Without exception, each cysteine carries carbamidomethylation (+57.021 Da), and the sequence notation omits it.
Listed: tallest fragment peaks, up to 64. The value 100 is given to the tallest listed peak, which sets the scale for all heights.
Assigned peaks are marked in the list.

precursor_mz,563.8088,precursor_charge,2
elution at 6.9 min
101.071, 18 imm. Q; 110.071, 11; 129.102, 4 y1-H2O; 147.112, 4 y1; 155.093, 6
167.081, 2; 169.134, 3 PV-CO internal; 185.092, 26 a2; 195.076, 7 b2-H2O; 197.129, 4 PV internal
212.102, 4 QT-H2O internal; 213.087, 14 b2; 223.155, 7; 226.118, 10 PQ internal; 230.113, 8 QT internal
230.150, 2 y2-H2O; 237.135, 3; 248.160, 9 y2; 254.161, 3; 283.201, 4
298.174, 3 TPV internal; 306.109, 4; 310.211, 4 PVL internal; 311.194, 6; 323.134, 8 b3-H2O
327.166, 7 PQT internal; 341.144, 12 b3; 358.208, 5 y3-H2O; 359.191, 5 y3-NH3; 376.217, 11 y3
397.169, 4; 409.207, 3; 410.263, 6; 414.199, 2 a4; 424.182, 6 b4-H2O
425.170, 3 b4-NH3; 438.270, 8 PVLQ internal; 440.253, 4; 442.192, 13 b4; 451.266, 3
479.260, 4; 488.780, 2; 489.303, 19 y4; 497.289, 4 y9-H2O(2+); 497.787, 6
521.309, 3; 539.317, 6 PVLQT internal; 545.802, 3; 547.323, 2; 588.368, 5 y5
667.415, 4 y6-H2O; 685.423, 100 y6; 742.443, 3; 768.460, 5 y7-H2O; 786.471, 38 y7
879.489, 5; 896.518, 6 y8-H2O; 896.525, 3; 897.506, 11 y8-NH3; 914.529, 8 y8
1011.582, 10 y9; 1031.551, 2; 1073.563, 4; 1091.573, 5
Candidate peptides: {"DPQTPVLQTK": 0.99}
Modifications: none
Formula: C49H83N13O17
Matched intensity: 79%
Backbone bonds with an ion: 9 of 9
Precursor neutral mass: 1125.603 Da

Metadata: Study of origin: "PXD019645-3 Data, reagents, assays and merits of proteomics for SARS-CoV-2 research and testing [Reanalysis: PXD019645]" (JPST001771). Experimental condition: material: cells. The sample was digested using trypsin. For these measurements the instrument was Orbitrap Fusion Lumos.